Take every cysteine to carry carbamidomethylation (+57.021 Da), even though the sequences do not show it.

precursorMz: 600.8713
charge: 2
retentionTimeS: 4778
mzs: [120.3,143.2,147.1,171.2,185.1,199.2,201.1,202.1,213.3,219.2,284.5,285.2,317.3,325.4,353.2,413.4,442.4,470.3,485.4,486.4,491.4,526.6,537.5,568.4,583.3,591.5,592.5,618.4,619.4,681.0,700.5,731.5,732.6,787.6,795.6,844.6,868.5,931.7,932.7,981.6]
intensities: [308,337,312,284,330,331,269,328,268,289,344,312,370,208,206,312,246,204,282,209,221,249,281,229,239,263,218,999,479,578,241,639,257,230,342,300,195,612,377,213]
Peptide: LGVSLLPVQFK (confident)
Error: +0.2 ppm; Intensity explained: 43%; Bonds covered: 6 of 10; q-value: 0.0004; Measured neutral mass: 1199.728 Da
Peak identities:
618.4 y5
731.5 y6
931.7 y8
619.4 y5 iso1
932.7 y8 iso1
143.2 a2
147.1 y1
120.3 immonium F
844.6 y7
171.2 b2
732.6 y6 iso1
442.4 a5
583.3 b6
470.3 b5

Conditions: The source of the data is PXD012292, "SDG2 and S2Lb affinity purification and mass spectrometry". Sample source (organism): Arabidopsis thaliana. The sample: material: seedlings; time: 10 days old. Protease for the digest: trypsin. MS used: Orbitrap Fusion. Fragment masses are of low resolution, good to about 0.5 m/z.